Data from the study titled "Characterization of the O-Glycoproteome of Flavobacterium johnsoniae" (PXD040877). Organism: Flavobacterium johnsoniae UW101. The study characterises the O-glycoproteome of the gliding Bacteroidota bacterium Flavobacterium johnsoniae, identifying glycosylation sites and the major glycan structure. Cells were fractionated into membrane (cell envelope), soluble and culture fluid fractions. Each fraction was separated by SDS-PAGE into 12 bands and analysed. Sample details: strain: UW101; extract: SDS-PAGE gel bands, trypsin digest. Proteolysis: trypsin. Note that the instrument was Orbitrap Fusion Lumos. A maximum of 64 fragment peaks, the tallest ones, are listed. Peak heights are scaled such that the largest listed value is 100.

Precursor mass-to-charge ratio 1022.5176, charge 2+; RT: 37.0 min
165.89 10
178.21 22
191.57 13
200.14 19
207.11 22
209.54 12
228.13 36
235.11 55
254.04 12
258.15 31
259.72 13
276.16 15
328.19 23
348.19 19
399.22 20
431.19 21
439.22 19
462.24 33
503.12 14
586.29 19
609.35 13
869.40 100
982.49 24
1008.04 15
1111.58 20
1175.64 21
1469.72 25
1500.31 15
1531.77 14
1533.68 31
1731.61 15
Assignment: YALNIETEKLPADFYEK
Estimated confidence: very strong
Lower-ranked matches: none found
Modifications: none | Calculated mass: 2043.0201 Da | Mass error: +0.3 ppm | Matched intensity: 64% | From protein: Peptidase subfamily M16B-like protein (Fjoh_1543, A5FJP3) | Residues: 391-407 | Taxon: Flavobacterium johnsoniae | Order not fixed by the main ion series: Y1-A2, E6-K9, P11-D13, E16-K17
Peak identities: {"200.14": "internal LN-CO", "207.11": "a2", "228.13": "internal LN", "235.11": "b2", "258.15": "y2-H2O", "276.16": "y2", "348.19": "b3", "431.19": "internal PADF", "439.22": "y3", "462.24": "b4", "586.29": "y4", "869.40": "y7", "982.49": "y8", "1175.64": "b10", "1469.72": "y12"}